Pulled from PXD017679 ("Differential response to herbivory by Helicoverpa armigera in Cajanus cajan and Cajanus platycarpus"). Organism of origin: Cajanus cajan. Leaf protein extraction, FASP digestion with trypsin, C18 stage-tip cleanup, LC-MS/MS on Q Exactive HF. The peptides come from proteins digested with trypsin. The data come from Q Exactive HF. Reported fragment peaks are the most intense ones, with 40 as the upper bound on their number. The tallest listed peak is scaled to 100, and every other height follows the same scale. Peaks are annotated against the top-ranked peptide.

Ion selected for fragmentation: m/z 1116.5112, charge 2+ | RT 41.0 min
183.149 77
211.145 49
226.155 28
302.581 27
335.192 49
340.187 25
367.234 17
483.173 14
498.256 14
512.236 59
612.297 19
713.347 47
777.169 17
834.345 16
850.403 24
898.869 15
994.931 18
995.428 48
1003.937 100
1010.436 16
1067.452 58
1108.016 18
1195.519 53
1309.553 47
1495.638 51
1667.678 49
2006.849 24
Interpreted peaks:
335.192,y3 +STK
498.256,y4 +Y
612.297,y5 +N
713.347,y6 +T
850.403,y7 +H
1010.436,y8 +C[Carbamidomethyl]
1067.452,y9 +G
1195.519,y11 +GA
1309.553,y12 +N
1495.638,y13 +W
1667.678,y15 +GD
834.345,y15^2
898.869,y16^2 +E
2006.849,y18 +PI
1003.937,y18^2
226.155,b2 +PK
994.931,y18-H2O^2
995.428,y18-NH3^2
183.149,internal-PI-CO
211.145,internal-PI
340.187,internal-PIE
512.236,internal-PIEGD
Potential peptides:
1. PKPIEGDWNGAGC[Carbamidomethyl]HTNYSTK [0.99]
Molecular formula: C96H142N28O32S
Calculated mass: 2231.0066 Da
Precursor mass error: +0.6 ppm
Cleavages seen: 13 of 19
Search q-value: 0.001
Protein: Glutamine synthetase (KK1_005408, A0A151U0G8)
Taxon: Cajanus cajan
Neutral mass: 2231.008 Da
Order not fixed by the main ion series: P1-K2, P3-I4, G6-D7, G10-A11, S18-K20